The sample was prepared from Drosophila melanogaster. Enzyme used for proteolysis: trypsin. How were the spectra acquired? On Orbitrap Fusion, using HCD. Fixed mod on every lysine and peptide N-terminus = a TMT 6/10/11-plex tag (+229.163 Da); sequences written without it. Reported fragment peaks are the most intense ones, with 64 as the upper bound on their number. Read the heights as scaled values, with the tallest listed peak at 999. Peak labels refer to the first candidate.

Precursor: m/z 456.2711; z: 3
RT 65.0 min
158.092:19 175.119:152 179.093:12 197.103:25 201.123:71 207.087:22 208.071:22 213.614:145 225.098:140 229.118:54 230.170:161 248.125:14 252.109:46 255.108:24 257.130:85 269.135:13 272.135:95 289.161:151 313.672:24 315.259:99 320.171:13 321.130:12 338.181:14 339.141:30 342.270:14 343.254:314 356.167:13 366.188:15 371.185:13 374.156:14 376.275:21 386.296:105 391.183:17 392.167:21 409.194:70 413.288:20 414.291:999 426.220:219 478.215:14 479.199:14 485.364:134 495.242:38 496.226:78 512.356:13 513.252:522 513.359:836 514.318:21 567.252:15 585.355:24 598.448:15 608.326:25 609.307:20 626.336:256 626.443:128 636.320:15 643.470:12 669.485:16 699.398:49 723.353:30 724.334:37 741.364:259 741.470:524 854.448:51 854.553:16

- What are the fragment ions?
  [(414.291, "b2"), (513.359, "b3"), (741.470, "b5"), (513.252, "y4"), (343.254, "b1"), (741.364, "y6"), (626.336, "y5"), (426.220, "y3"), (230.170, "whole tag"), (175.119, "y1"), (289.161, "y2"), (213.614, "y3^2"), (225.098, "internal SH"), (485.364, "a3"), (626.443, "b4"), (386.296, "a2"), (315.259, "a1"), (272.135, "y2-NH3"), (257.130, "y4^2"), (496.226, "y4-NH3"), (201.123, "internal LS"), (409.194, "y3-NH3"), (229.118, "internal LD"), (854.448, "y7"), (252.109, "internal HN"), (495.242, "y4-H2O"), (724.334, "y6-NH3"), (339.141, "internal SHN"), (723.353, "y6-H2O"), (608.326, "y5-H2O"), (197.103, "internal SH-CO"), (313.672, "y5^2"), (207.087, "internal SH-H2O"), (609.307, "y5-NH3"), (158.092, "y1-NH3"), (854.553, "b6"), (598.448, "a4"), (338.181, "internal LSH"), (248.125, "y4-H2O^2"), (371.185, "y6^2"), (320.171, "internal LSH-H2O"), (321.130, "internal SHN-H2O")]

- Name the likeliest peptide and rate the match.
  LAVLDLSHNR
Chance of being right: 0.99